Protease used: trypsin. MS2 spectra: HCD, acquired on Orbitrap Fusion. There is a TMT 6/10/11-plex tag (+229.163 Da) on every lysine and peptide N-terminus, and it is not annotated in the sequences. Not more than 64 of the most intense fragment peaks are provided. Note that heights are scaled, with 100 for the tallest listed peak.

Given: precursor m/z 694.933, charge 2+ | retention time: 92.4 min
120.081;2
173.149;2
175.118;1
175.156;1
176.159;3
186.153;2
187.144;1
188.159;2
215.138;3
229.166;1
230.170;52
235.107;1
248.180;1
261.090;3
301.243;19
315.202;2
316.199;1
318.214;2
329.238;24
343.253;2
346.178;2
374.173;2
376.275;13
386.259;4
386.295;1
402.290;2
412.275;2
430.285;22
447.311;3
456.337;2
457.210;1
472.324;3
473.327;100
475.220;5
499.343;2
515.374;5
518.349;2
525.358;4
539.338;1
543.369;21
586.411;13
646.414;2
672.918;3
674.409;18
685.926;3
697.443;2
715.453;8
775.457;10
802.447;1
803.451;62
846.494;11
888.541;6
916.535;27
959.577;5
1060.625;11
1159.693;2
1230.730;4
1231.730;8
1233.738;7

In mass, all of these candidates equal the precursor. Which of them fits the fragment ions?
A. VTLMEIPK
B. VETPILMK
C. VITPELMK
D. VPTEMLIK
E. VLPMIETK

A - VTLMEIPK. A count of matched b and y ions gives 13 for A, 3 for B, 5 for C, 3 for D and 3 for E.

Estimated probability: 99%
Peak annotations: 187.144: internal TL-CO, 215.138: internal TL, 230.170: whole tag, 261.090: internal ME, 301.243: a1, 329.238: b1, 346.178: internal TLM, 374.173: internal LME, 376.275: y1, 402.290: a2, 412.275: b2-H2O, 430.285: b2, 473.327: y2, 475.220: internal TLME, 515.374: a3, 525.358: b3-H2O, 543.369: b3, 586.411: y3, 646.414: a4, 674.409: b4, 685.926: prec-H2O++, 697.443: y4-H2O, 715.453: y4, 775.457: a5, 803.451: b5, 846.494: y5, 888.541: a6, 916.535: b6, 959.577: y6, 1060.625: y7